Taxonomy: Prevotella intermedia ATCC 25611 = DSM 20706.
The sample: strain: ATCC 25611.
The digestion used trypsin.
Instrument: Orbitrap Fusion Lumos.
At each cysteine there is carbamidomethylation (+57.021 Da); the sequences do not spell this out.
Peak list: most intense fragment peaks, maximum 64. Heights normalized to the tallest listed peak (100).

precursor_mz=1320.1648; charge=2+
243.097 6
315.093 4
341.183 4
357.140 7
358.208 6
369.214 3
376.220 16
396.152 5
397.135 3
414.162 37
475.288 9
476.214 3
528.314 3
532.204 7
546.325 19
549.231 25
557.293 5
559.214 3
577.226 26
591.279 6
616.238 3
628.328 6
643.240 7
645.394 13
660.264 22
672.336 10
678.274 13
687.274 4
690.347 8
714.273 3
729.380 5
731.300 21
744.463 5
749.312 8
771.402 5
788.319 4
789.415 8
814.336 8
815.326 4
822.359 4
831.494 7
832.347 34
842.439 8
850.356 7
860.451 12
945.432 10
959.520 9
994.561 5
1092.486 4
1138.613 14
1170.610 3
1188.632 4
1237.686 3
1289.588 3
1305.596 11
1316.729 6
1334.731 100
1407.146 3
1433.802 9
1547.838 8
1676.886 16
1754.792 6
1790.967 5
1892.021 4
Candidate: (+26.02)-TDNGYTATIENVPVGSYSVVAVGTAK
Match probability: 0.90
Mods: an acetaldehyde adduct on the N-terminus; Share of listed intensity explained: 76%; Bonds covered: 20 of 25; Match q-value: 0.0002; Observed mass: 2638.315 Da; Order taken from the database: T1-D2, G15-S16, G23-K26
What each peak is: 243.10 = b2; 341.18 = int(PVGS); 357.14 = b3; 358.21 = y4-H2O; 376.22 = y4; 396.15 = b4-H2O; 397.14 = b4-NH3; 414.16 = b4; 475.29 = y5; 528.31 = y6-H2O; 546.33 = y6; 549.23 = a5; 559.21 = b5-H2O; 577.23 = b5; 591.28 = int(PVGSYS); 645.39 = y7; 660.26 = b6-H2O; 678.27 = b6; 731.30 = b7-H2O; 744.46 = y8; 749.31 = b7; 822.36 = a8; 831.49 = y9; 832.35 = b8-H2O; 850.36 = b8; 945.43 = b9-H2O; 994.56 = y10; 1092.49 = b10; 1138.61 = y12; 1237.69 = y13; 1305.60 = b12; 1316.73 = y14-H2O; 1334.73 = y14; 1433.80 = y15; 1547.84 = y16; 1676.89 = y17